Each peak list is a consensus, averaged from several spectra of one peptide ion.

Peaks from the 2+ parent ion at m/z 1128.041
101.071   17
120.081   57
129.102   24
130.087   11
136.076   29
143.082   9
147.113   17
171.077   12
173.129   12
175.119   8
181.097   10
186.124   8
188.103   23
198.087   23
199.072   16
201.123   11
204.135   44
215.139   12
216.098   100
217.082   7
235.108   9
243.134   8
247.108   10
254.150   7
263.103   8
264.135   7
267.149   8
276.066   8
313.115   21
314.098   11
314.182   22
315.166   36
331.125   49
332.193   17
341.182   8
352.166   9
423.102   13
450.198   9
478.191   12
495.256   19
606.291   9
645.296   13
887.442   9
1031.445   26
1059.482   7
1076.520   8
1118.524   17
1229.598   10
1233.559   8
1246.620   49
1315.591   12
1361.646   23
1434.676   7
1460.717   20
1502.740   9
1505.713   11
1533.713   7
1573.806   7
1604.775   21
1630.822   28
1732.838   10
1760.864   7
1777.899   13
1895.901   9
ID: NTDFFGLVDGLNFAVQYQGK with a sodium ion in place of a proton (+21.982 Da) (unlocalised) (0.99)
Protein: Outer membrane porin C (ompC, P06996)
Assignments: {"imm Q": 101.07, "imm F": 120.08, "imm Y": 136.08, "a2": 188.10, "b2-H2O": 198.09, "b2-NH3": 199.07, "b2": 216.10, "int(TD)": 217.08, "int(DF-CO)": 235.11, "int(DF)": 263.10, "b3-H2O": 313.12, "b3-NH3": 314.10, "b3": 331.13, "int(FFG)": 352.17, "a4": 450.20, "b4": 478.19, "y5": 645.30, "y9-NH3": 1059.48, "y9": 1076.52, "y11-NH3": 1229.60, "y11": 1246.62, "y12": 1361.65, "y13": 1460.72, "y14": 1573.81, "y15": 1630.82, "y16-NH3": 1760.86, "y16": 1777.90}

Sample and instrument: Sampled organism(s): Escherichia coli. MS/MS fragmentation: HCD.